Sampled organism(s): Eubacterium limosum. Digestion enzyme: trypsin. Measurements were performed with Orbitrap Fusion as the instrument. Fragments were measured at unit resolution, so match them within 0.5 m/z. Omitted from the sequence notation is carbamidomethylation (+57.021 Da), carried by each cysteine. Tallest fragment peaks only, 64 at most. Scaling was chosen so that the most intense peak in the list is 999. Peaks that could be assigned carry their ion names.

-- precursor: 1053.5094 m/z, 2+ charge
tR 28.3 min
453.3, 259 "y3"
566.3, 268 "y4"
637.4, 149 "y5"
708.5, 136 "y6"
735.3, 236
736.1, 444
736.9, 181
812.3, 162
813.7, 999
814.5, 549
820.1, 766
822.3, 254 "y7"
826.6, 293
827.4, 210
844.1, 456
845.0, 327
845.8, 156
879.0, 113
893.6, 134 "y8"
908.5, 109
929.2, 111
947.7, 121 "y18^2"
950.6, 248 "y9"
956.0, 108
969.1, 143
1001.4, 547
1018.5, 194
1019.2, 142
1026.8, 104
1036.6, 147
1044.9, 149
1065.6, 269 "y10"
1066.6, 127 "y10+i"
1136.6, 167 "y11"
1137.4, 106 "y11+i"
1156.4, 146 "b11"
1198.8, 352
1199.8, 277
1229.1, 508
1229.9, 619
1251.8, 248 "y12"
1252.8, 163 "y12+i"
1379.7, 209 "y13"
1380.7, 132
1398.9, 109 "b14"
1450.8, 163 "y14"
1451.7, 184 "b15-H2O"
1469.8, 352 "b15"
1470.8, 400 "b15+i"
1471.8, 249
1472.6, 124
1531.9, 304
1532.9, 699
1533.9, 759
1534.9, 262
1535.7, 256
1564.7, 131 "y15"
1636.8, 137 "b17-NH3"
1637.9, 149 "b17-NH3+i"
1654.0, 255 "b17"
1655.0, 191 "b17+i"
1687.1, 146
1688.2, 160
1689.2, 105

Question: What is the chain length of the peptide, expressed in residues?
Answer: A total of 20 residues.

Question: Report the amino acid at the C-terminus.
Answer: Arginine, written R.

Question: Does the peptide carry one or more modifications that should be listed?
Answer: No modifications to list.

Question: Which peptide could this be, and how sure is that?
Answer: VLDITNAQDADGANAAIYDR
Chance of being right: 99%